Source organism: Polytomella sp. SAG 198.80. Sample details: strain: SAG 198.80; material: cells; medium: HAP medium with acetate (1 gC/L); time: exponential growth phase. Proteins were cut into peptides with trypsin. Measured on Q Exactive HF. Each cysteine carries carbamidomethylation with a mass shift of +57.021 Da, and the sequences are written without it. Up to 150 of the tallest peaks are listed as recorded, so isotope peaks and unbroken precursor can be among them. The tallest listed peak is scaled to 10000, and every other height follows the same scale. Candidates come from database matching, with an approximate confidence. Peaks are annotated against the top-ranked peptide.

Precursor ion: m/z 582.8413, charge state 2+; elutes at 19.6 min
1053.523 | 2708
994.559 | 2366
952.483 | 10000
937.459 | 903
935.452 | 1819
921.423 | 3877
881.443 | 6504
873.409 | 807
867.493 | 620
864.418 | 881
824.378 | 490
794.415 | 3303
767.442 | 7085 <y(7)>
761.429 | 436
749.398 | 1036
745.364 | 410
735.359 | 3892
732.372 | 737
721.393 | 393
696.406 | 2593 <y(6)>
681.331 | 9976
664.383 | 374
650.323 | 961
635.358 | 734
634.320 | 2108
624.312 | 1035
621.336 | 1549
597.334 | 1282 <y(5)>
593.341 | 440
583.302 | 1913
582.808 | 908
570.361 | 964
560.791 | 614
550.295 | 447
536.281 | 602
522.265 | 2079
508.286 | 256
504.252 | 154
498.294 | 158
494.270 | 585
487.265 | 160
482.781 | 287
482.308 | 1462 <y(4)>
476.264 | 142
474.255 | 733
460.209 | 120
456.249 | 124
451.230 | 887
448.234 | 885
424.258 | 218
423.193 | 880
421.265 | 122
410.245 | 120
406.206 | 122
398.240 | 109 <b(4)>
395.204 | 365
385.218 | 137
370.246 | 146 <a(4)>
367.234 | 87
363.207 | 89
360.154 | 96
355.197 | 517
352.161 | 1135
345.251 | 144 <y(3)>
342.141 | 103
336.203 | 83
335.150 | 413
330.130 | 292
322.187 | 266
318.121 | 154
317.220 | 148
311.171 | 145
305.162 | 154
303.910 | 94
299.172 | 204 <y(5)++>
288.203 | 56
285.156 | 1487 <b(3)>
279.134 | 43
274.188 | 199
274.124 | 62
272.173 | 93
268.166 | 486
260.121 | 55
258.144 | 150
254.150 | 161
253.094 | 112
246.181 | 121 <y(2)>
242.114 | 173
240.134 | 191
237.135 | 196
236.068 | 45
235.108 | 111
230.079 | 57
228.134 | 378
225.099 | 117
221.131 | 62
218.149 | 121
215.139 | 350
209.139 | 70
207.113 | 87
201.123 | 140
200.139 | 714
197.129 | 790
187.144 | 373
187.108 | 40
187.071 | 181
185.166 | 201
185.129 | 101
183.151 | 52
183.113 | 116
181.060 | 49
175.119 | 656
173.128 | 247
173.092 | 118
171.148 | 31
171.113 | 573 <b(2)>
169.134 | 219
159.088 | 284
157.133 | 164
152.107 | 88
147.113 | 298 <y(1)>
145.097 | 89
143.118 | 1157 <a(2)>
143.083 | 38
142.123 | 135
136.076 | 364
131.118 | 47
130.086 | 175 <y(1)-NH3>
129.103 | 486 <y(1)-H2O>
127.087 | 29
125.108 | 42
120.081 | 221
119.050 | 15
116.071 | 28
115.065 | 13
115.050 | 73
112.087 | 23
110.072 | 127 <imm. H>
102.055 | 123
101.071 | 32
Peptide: GINLAVDHVVK, probability 99%
PTMs: none
Theoretical neutral mass: 1163.6663 Da
Share of listed intensity explained: 17%
Backbone bonds with an ion: 9 of 10
Neutral mass: 1163.668 Da
Residues the ladder does not order: G1-I2